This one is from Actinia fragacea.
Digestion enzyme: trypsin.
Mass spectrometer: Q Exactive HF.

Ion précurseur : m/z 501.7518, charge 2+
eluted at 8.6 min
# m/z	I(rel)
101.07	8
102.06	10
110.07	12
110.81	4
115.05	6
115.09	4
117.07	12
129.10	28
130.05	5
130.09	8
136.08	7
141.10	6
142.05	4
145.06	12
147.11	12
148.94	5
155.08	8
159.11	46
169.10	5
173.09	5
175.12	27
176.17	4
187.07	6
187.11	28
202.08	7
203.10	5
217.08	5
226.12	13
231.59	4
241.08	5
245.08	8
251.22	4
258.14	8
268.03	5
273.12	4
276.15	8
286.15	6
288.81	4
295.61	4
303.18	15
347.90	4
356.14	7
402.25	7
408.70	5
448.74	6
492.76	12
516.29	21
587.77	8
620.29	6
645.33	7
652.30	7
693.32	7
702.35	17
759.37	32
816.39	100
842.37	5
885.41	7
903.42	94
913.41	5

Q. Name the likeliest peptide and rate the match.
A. VSGGGENVQR - 99%

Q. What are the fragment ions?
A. 101.07 -> imm. Q | 102.06 -> imm. E | 115.05 -> internal-GG | 117.07 -> internal-SG-CO | 145.06 -> internal-SG | 159.11 -> a2 | 169.10 -> b2-H2O | 175.12 -> y1 | 187.07 -> internal-GE | 187.11 -> b2 | 202.08 -> internal-SGG | 226.12 -> b3-H2O | 286.15 -> y2-NH3 | 303.18 -> y2 | 402.25 -> y3 | 408.70 -> y8++ | 516.29 -> y4 | 645.33 -> y5 | 702.35 -> y6 | 759.37 -> y7 | 816.39 -> y8 | 885.41 -> y9-H2O | 903.42 -> y9

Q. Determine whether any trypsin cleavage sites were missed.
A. No missed cleavages.